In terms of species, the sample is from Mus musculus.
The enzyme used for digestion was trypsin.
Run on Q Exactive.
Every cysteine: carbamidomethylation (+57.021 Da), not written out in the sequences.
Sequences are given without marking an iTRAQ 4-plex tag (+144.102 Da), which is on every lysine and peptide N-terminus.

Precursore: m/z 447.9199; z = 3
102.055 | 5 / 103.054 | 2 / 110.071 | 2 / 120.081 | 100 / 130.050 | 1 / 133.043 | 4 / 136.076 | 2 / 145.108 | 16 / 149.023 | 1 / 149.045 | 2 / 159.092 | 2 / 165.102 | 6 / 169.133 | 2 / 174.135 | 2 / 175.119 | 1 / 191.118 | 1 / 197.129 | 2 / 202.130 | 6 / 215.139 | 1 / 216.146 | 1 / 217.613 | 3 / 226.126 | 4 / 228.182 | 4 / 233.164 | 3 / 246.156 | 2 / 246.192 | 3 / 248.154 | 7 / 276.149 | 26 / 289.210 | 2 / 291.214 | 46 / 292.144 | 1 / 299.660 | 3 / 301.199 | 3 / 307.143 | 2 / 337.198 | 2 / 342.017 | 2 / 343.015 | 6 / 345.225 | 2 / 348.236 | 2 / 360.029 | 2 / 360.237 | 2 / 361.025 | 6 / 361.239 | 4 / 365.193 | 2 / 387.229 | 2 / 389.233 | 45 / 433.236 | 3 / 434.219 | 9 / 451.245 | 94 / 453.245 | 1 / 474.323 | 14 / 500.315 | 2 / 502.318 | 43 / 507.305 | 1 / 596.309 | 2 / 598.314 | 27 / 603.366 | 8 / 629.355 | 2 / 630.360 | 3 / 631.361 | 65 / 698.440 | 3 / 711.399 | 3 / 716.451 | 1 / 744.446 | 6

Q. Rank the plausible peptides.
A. MLLELFCK [99%]

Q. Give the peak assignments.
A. y1+ 291.21, y2+ 451.25, y2++ 226.13, y3+ 598.31, y3++ 299.66, y4+ 711.40, b1+ 276.15, b2+ 389.23, b3+ 502.32, b4+ 631.36, b5+ 744.45, y2-H2O+ 433.24, y2-NH3+ 434.22, y2-NH3++ 217.61, a1+ 248.15, a2+ 361.24, a3+ 474.32, a4+ 603.37, a5+ 716.45, immonium E 102.06, immonium F 120.08, immonium C(cam) 133.04, intact tag 145.11